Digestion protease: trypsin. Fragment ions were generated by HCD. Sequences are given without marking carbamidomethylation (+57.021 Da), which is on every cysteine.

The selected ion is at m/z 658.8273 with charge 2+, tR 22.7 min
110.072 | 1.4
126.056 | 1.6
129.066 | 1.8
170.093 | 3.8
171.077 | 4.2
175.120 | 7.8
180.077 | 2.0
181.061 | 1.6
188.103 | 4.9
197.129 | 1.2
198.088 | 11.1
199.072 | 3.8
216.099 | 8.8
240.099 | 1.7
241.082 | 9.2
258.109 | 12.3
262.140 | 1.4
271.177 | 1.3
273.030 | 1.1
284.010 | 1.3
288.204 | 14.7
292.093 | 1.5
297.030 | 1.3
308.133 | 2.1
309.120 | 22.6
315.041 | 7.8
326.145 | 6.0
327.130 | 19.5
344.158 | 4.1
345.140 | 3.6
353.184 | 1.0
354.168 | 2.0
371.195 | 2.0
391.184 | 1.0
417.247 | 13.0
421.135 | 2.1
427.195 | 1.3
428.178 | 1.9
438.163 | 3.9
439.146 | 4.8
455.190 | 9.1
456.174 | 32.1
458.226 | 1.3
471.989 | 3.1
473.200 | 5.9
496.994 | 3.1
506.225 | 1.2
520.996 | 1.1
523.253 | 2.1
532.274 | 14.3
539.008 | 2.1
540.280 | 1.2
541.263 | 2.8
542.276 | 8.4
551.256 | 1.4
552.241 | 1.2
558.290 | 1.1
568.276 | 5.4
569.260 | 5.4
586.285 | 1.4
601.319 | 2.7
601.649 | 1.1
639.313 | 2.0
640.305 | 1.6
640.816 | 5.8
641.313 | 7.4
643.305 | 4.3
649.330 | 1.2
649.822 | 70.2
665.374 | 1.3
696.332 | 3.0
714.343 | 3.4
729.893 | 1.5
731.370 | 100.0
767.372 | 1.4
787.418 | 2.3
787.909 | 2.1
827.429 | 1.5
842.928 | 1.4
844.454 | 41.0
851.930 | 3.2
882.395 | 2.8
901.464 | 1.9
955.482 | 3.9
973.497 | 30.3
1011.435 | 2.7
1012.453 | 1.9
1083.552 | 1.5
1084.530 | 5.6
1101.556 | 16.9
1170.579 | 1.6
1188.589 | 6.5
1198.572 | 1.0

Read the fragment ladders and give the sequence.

With a charge of 2+, the precursor at m/z 658.8273 amounts to 1315.640 Da as a neutral molecule.

The y series goes from the C-terminus, and its starting value is water plus a proton (19.018):
y1 175.120: +156.102 = R
y2 288.204: +113.084 = L/I
y3 417.247: +129.043 = E
y4 532.274: +115.027 = D
y6 731.370: +199.096 = a gap, perhaps A + Q
y7 844.454: +113.084 = L/I
y8 973.497: +129.043 = maybe E
y9 1101.556: +128.059 = Q
y10 1188.589: +87.033 = S
MH+ exceeds the last y ion by 128.06, corresponding to Q

The b-ion series, read from the N-terminus, with a start of 1.007 (one proton):
b2 216.099: +215.092 = a gap, perhaps N + T, or Q + S
b3 344.158: +128.059 = Q
b4 473.200: +129.042 = maybe E
b5 586.285: +113.085 = L/I

From these steps alone: QSQ<gap 129.042>L<gap 199.096>DELR. L = Leu or Ile.

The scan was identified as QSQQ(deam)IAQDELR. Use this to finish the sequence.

129.042 Da is Q(deam), whose residues add up to 129.043.
199.096 Da is AQ, whose residues add up to 199.096.
Its calculated mass is 1315.637 Da, and the precursor gives 1315.640.

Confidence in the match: near certain
Fragment ions: y1 175.120, y2 288.204, y3 417.247, y4 532.274, y6 731.370, y7 844.454, y8 973.497, y9 1101.556, y10 1188.589, b2 216.099, b3 344.158, b4 473.200, b5 586.285, y2-NH3 271.177, y5-NH3 643.305, y6-NH3 714.343, y7-NH3 827.429, y8-H2O 955.482, y9-H2O 1083.552, y9-NH3 1084.530, y9-H2O^2+ 542.276, y10-H2O 1170.579, b2-H2O 198.088, b2-NH3 199.072, b3-H2O 326.145, b3-NH3 327.130, b4-H2O 455.190, b4-NH3 456.174, b5-H2O 568.276, b5-NH3 569.260, b6-H2O 639.313, b7-H2O 767.372, b8-H2O 882.395, b9-H2O 1011.435, a2 188.103, a5 558.290, precursor-H2O^2+ 649.822, internal QQ(deam) 258.109, internal SQQ(deam) 345.140, internal QQ(deam)I 371.195, internal SQQ(deam)I 458.226